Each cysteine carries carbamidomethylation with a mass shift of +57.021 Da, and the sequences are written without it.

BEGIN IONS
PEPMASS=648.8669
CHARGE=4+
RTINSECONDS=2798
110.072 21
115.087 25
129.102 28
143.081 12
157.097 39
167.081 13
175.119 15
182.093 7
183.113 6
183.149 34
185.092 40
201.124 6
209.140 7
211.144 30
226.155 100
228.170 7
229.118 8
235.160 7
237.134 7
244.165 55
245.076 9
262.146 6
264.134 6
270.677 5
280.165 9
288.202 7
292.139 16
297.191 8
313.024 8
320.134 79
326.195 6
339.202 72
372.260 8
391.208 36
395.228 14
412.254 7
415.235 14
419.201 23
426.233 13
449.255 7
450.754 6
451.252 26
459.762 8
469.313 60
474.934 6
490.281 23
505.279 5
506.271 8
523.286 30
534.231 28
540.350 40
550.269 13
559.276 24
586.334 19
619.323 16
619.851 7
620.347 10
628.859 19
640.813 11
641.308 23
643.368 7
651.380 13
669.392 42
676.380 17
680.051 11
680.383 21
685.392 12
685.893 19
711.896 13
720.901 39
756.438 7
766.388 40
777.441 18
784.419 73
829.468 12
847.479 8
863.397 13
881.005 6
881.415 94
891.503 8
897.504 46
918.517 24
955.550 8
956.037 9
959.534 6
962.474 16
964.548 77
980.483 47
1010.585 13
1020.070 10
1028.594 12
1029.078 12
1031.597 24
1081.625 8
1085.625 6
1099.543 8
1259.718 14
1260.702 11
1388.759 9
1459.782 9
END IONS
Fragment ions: 115.087 = a2, 129.102 = y1-H2O, 143.081 = b2, 226.155 = y2-H2O, 235.160 = y4++, 244.165 = y2, 262.146 = y7+++, 270.677 = y5++, 297.191 = int(APK), 326.195 = y6-H2O++, 339.202 = int(PLQ), 372.260 = y3, 395.228 = int(PSPL), 426.233 = int(SPLQ), 449.255 = y8++, 469.313 = y4, 523.286 = int(PSPLQ), 540.350 = y5, 643.368 = y18+++, 651.380 = y6-H2O, 669.392 = y6, 784.419 = y7, 897.504 = y8, 955.550 = y18-H2O++, 956.037 = y18-NH3++, 964.548 = y18++, 1010.585 = y9, 1020.070 = y19-NH3++, 1081.625 = y10
Leading candidate: AAPSPLQPALRPNPTAILDEAPKPK, probability 0.99
Mods: none | Bond coverage: 11 of 24 | Protein's organism: Homo sapiens | Order taken from the database: P3-Q7, P8-T15, P24-K25

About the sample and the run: The sample comes from Homo sapiens. Precursors were fragmented using HCD.